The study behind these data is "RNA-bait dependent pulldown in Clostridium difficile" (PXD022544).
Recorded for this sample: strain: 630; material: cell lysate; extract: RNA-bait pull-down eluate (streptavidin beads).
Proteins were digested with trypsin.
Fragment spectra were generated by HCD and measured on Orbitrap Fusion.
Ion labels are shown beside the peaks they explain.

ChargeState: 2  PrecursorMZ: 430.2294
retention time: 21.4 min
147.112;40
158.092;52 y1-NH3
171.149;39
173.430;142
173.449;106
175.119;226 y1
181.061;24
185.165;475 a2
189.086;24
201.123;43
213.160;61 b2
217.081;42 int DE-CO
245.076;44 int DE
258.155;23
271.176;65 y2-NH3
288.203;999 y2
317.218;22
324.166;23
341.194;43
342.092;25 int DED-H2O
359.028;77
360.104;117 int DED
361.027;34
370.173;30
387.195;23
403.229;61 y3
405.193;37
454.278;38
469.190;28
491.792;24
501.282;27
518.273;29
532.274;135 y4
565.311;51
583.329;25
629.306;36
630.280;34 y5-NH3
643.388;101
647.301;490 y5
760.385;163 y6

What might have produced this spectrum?
  VIDEDIR | 99%

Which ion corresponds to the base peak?
Peak m/z 288.203 -> y2: the last 2 residues (IR), charge 1+.

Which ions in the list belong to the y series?
y1, y2, y3, y4, y5 and y6.

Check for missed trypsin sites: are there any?
Count: 0.